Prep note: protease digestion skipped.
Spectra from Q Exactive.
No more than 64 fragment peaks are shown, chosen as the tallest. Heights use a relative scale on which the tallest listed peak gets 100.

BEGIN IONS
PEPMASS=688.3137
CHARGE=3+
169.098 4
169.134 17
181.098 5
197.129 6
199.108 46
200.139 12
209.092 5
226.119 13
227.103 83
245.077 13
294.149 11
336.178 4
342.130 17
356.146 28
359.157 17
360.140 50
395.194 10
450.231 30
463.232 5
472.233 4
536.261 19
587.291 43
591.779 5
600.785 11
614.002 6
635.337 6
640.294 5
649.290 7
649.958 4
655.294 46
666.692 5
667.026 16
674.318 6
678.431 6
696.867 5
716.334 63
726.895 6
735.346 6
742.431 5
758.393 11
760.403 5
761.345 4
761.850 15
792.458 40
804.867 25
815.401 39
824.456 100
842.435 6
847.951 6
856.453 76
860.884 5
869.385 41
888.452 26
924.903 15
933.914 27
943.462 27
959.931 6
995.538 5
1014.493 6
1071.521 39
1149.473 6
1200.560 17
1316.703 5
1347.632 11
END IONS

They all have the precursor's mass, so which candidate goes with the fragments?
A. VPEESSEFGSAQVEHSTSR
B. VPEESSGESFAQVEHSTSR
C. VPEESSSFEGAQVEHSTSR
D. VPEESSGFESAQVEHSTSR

C
b and y ions matched to peaks: 14 for A, 14 for B, 18 for C and 14 for D.

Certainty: very strong, 99%
Peak assignments:
ion	m/z
y4	450.231
y5	587.291
y5++	294.149
y6	716.334
y7	815.401
y8	943.462
y8++	472.233
y9	1014.493
y10	1071.521
y10++	536.261
y11	1200.560
y11++	600.785
y12++	674.318
y14++	761.345
y15++	804.867
y16++	869.385
y17++	933.914
y18+++	655.294
b2	197.129
y8-H2O++	463.232
y11-H2O++	591.779
y16-NH3++	860.884
y17-H2O++	924.903
a2	169.134
PEE internal	356.146